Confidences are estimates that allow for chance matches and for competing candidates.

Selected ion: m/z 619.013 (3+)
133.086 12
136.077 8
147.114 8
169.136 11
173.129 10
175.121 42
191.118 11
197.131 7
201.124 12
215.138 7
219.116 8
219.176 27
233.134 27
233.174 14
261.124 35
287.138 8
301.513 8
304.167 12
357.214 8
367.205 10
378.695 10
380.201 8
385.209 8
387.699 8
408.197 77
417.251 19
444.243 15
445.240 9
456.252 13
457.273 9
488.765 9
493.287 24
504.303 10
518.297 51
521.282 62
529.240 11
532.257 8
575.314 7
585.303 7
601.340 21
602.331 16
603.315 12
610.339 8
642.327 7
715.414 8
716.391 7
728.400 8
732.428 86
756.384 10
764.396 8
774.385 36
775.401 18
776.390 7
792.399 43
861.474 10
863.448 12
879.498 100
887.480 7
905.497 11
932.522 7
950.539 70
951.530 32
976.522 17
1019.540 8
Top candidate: M[+15.9949]IFIPSSIAFLTTLER (prob. 99%)
Modified residues: oxidation on M1
Chemical formula: C86H139N19O24S
Monoisotopic mass: 1853.9961 Da
Share of listed intensity explained: 70%
Cleavages seen: 11 of 15
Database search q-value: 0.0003
From protein: Estradiol 17-beta-dehydrogenase 11 (HSD17B11, Q8NBQ5)
Order not fixed by the main ion series: M1-I2, P5-S7, L11-T12
Marked peaks: SI-CO internal at 173.129, y1 at 175.121, AF-CO internal at 191.118, b2-CH4SO at 197.131, SI internal at 201.124, LT internal at 215.138, AF internal at 219.116, a2 at 233.134, b2 at 261.124, y2-NH3 at 287.138, y2 at 304.167, a3 at 380.201, IPSS internal at 385.209, b3 at 408.197, y3 at 417.251, a4 at 493.287, y4 at 518.297, b4 at 521.282, y5-H2O at 601.340, PSSIAF internal at 603.315, y11-H2O²⁺ at 610.339, y13-H2O²⁺ at 715.414, b7-CH4SO at 728.400, y6 at 732.428, b7-H2O at 774.385, b7 at 792.399, y7 at 879.498, b8-H2O at 887.480, y8-H2O at 932.522, y8 at 950.539, b9 at 976.522

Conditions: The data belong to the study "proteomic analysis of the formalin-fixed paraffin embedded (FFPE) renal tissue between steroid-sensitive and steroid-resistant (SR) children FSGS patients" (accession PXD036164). Taxon: Homo sapiens. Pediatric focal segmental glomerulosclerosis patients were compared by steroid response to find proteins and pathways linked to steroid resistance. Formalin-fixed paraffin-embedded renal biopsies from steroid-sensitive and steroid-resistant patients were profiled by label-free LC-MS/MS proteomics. Recorded for this sample: material: kidney biopsy, formalin-fixed paraffin-embedded; clinical group: focal segmental glomerulosclerosis (children). Digestion was done with trypsin. Instrument used: Q Exactive HF. Fragmentation used: HCD.